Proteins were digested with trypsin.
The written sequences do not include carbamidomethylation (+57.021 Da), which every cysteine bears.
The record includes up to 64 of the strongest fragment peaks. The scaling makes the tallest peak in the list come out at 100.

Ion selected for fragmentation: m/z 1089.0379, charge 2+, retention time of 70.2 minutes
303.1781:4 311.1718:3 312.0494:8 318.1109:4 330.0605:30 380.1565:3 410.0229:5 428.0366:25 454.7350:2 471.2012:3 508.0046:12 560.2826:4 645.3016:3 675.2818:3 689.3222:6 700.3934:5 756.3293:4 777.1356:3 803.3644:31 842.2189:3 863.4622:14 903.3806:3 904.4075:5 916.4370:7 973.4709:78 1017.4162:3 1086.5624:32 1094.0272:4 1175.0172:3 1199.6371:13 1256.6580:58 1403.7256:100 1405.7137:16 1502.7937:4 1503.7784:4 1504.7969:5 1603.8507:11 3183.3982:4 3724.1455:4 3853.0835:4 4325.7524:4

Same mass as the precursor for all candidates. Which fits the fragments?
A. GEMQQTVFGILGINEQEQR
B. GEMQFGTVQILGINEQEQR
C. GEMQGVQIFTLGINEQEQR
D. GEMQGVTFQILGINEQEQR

A, sequence GEMQQTVFGILGINEQEQR. Matched b and y ions stand at 14 for A, 9 for B, 8 for C and 9 for D.

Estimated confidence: 99%
Fragment annotation:
- 1403.7256: y12
- 973.4709: y8
- 1256.6580: y11
- 1086.5624: y9
- 803.3644: y6
- 1199.6371: y10
- 1603.8507: y14
- 916.4370: y7
- 689.3222: y5
- 303.1781: y2
- 560.2826: y4
- 1502.7937: y13
- 318.1109: b3
- 756.3293: b7-H2O
- 675.2818: b6